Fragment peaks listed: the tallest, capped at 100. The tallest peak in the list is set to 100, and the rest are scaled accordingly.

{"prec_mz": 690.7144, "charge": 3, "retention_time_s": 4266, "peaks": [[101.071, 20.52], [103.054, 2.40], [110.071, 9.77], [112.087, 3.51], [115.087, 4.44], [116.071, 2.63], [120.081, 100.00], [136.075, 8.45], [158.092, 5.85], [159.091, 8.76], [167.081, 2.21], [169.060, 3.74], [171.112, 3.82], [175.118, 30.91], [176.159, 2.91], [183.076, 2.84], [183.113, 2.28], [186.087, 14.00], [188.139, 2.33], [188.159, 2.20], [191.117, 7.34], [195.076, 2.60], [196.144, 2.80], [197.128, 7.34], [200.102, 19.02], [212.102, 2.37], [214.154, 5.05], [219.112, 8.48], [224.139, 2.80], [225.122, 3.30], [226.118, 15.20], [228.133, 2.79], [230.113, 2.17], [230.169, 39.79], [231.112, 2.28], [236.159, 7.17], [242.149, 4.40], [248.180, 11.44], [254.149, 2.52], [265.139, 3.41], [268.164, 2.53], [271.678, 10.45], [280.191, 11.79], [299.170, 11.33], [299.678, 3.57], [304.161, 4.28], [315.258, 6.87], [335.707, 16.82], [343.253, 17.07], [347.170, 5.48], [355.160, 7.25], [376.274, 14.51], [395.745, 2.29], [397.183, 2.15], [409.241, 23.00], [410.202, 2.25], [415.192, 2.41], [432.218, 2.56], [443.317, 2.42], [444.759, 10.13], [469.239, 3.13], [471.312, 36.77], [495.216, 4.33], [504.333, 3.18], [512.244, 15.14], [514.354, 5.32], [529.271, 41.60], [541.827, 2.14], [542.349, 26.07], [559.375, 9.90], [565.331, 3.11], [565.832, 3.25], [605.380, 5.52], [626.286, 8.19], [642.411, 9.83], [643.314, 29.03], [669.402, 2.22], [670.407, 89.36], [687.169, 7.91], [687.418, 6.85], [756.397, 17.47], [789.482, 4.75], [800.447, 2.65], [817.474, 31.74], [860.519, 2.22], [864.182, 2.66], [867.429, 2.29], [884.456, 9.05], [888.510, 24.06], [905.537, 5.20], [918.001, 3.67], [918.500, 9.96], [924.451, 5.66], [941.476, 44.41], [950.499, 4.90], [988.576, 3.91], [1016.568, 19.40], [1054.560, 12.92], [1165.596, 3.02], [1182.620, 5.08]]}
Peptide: [TMT6plex]-IQAQFAQLGQLNPQER, probability 0.99
Modifications: a TMT 6/10/11-plex tag on the N-terminus; Chemical formula: C88[13C]4H149N26[15N]O27; Precursor error: -0.3 ppm; Intensity explained: 74%; Bonds covered: 15 of 15
Marked peaks: 101.071: immonium Q | 112.087: immonium R-NH3 | 120.081: immonium F | 158.092: y1-NH3 | 171.112: int(LG) | 175.118: y1 | 186.087: int(GQ) | 191.117: int(FA-CO) | 200.102: int(QA) | 212.102: int(NP) | 214.154: int(QL-CO) | 219.112: int(FA) | 226.118: int(PQ) | 228.133: int(LN) | 230.169: tag ion | 242.149: int(QL) | 265.139: y4²⁺ | 299.170: int(QLG) | 304.161: y2 | 315.258: a1 | 343.253: b1 | 347.170: int(AQF) | 355.160: int(PQE) | 415.192: y3-NH3 | 432.218: y3 | 443.317: a2 | 471.312: b2 | 512.244: y4-NH3 | 514.354: a3 | 529.271: y4 | 542.349: b3 | 626.286: y5-NH3 | 642.411: a4 | 643.314: y5 | 670.407: b4 | 756.397: y6 | 789.482: a5 | 800.447: b5-NH3 | 817.474: b5 | 860.519: a6 | 867.429: y7-NH3 | 884.456: y7 | 888.510: b6 | 924.451: y8-NH3 | 941.476: y8 | 988.576: a7 | 1016.568: b7 | 1054.560: y9 | 1165.596: y10-NH3 | 1182.620: y10

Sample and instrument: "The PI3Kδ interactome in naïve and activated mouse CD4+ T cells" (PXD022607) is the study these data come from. The sample is from Mus musculus. The sample: material: CD4+ T cell blasts; extract: streptavidin affinity purification; mixed: p110δ-AviTag vs control pull-down, unstimulated vs TCR-stimulated. Protease used: trypsin. The mass spectrometer used was Q Exactive Plus, with HCD as the fragmentation method.